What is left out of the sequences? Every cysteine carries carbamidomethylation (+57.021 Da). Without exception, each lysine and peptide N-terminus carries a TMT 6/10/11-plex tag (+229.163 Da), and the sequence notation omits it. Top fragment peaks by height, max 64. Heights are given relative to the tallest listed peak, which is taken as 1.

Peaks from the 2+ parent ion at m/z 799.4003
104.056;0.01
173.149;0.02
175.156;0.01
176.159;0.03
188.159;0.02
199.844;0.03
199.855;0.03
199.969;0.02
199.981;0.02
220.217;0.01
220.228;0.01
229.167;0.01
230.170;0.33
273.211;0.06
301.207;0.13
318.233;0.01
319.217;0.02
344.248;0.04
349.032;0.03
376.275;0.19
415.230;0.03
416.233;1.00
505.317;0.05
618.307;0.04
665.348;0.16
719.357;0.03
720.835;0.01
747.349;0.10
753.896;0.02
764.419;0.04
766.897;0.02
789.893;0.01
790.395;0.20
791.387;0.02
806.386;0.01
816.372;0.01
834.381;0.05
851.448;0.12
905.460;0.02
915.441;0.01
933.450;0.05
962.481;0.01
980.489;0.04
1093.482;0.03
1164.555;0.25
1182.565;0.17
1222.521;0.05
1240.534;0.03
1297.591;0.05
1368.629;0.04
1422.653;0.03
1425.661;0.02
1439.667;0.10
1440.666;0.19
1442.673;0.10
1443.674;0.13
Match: ADW[Oxidation]ESVCEK
Assignment confidence: 90%
Could also be: none
Modifications: oxidation on W3
Theoretical neutral mass: 1596.7860 Da
Mass error: +0.1 ppm
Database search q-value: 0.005
Protein: sulfate adenylyltransferase (sat, A0A6P1ZKR7)
Location: 64-72
Protein's organism: Oceanidesulfovibrio marinus
Neutral mass: 1596.786 Da
Residues the ladder does not order: none
Fragment matches: cleaved tag 230.170, a1 273.211, b1 301.207, y1 376.275, b2 416.233, y2 505.317, b3 618.307, y3 665.348, a4 719.357, b4 747.349, y4 764.419, precursor-H2O²⁺ 790.395, a5 806.386, b5-H2O 816.372, b5 834.381, y5 851.448, a6 905.460, b6-H2O 915.441, b6 933.450, y6-H2O 962.481, y6 980.489, b7 1093.482, y7-H2O 1164.555, y7 1182.565, b8 1222.521, y8 1297.591

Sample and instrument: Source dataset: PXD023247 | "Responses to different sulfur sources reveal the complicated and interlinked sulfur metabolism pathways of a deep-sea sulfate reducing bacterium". The sample material stems from Oceanidesulfovibrio marinus. The protease here was trypsin. Note that the data were acquired on Q Exactive Plus with HCD fragmentation.